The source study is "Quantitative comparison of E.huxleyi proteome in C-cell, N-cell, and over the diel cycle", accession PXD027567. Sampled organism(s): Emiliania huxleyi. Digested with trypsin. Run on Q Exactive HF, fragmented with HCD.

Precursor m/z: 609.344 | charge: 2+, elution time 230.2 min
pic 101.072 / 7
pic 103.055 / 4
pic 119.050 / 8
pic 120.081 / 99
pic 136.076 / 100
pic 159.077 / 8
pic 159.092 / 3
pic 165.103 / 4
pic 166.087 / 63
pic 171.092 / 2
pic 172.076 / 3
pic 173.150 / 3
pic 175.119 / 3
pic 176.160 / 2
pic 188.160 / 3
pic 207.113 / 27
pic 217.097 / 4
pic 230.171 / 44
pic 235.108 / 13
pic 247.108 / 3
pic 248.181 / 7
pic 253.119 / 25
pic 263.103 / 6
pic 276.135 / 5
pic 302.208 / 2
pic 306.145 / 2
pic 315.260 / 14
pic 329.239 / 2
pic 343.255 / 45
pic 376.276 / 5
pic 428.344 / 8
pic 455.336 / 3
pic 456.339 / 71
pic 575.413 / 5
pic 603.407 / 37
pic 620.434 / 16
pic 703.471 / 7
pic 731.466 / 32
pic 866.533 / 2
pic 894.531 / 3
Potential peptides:
- [+229.1629]-LIFQYASF, 99%
Modified residues: a TMT 6/10/11-plex tag on the N-terminus
Calculated monoisotopic mass: 1216.6695 Da
Explained intensity: 84%
Backbone bonds with an ion: 7 of 7
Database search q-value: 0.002
Protein's organism: Emiliania huxleyi
Measured neutral mass: 1216.673 Da
Cleavage: one end was not made by the enzyme
Residues whose order the peaks leave open: none
Fragment ions: 136.076 [immonium Y], 120.081 [immonium F], 456.339 [b2], 166.087 [y1], 343.255 [b1], 230.171 [cleaved tag], 603.407 [b3], 731.466 [b4], 253.119 [y2], 315.260 [a1], 235.108 [y2-H2O], 428.344 [a2], 159.077 [int(AS)], 703.471 [a4], 101.072 [immonium Q], 575.413 [a3], 276.135 [int(FQ)], 894.531 [b5], 306.145 [y3-H2O], 866.533 [a5]